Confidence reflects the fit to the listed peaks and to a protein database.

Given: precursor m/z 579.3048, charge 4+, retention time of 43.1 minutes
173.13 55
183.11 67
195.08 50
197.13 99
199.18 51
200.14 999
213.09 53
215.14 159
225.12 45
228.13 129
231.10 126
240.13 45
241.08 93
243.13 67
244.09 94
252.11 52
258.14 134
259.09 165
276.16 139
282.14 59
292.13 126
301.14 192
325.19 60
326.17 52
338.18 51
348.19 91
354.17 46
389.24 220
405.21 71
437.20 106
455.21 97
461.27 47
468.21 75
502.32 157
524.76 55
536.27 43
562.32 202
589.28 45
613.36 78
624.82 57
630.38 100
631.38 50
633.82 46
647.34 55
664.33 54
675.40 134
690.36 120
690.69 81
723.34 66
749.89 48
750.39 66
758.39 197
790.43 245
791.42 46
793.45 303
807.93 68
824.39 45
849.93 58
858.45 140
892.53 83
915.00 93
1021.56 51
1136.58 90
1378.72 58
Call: [Carbamidomethyl]-GLEEITVHNKDEVYQILEK (toss-up, 50%); alternatively GLEE[Carbamidomethyl]ITVHNKDEVYQILEK (long shot, 5%)
Too few site-determining ions to place the modification firmly.
Measured neutral mass: 2313.190 Da
Labelled peaks for the first candidate:
276.16: y2
389.24: y3
502.32: y4
630.38: y5
793.45: y6
892.53: y7
1021.56: y8
1136.58: y9
1378.72: y11
758.39: y12++
807.93: y13++
858.45: y14++
915.00: y15++
228.13: b2
258.14: y2-H2O
613.36: y5-NH3
749.89: y12-NH3++
849.93: y14-NH3++
468.21: b4-H2O
200.14: a2
197.13: internal-IT-H2O
215.14: internal-IT
225.12: internal-LE-H2O
231.10: internal-EE-CO
241.08: internal-EE-H2O
243.13: internal-LE
252.11: internal-HN
259.09: internal-EE
292.13: internal-YQ
338.18: internal-TVH
405.21: internal-YQI
750.39: y12-NH3++ isotope

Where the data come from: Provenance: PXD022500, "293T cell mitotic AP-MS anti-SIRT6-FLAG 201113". Sample: Homo sapiens. Sample details: strain: HEK293T; material: cells; treatment: paclitaxel (mitotic arrest); time: mitosis; medium: DMEM with 10% fetal bovine serum; extract: anti-FLAG immunoprecipitation, in-gel digest. Proteolytic enzyme: trypsin. Mass spectrometer: Q Exactive HF. Fragmentation method: HCD.